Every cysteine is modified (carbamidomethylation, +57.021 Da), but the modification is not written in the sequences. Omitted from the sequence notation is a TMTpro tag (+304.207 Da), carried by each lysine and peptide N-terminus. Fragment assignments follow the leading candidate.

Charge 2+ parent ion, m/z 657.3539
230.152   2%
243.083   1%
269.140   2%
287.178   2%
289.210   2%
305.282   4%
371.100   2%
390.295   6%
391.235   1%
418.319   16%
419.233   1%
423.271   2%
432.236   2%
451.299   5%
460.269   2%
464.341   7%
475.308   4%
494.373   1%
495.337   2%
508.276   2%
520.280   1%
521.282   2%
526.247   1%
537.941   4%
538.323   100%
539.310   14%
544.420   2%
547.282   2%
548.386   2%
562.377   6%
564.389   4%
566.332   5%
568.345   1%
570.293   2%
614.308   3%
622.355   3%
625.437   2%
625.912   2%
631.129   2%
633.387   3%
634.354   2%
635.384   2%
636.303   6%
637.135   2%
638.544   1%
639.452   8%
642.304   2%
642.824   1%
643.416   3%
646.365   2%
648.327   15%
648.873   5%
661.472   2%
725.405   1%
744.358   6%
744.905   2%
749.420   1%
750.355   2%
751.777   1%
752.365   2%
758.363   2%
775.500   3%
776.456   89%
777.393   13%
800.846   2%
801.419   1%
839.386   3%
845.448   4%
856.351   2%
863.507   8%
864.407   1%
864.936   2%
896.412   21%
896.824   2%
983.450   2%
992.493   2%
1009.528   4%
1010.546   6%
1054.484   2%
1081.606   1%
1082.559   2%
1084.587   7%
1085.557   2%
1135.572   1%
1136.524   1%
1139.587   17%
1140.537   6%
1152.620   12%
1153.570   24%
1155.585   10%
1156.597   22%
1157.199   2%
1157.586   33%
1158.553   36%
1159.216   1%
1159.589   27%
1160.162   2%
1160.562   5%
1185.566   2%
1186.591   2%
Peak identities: [(752.365, "y6"), (839.386, "y7"), (896.412, "y8"), (475.308, "b2"), (776.456, "b5"), (863.507, "b6"), (1010.546, "b7"), (1139.587, "b8"), (643.416, "b4-18"), (845.448, "b6-18"), (390.295, "a1"), (648.327, "p-18^2")]
Best candidate: LGSVDSFER, secure
Modifications: only the fixed ones | Theoretical neutral mass: 1312.6948 Da | Precursor mass error: -1.2 ppm | Matched intensity: 26% | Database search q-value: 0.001 | Protein match: TBC1 domain family member 4 (TBC1D4, O60343) | Residues: 586-594 | Precursor neutral mass: 1312.693 Da

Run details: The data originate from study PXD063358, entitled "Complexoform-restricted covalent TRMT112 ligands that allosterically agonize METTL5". In terms of species, the sample is from Homo sapiens. The sample: strain: Ramos; material: cells; extract: streptavidin enrichment of probe-labelled proteins (protein-directed ABPP); method: TMT multiplex, MS3, Orbitrap; multiplexed conditions: DMSO or competitors FWG-1A, FWG-1B, FWG-2A, FWG-2B (50 µM, 3 h) followed by alkyne probes FWG-3A, FWG-3B, FWG-4A, FWG-4B (10 µM, 1 h); fraction: 06. Proteolysis was carried out with trypsin. How were the ions fragmented? By CID.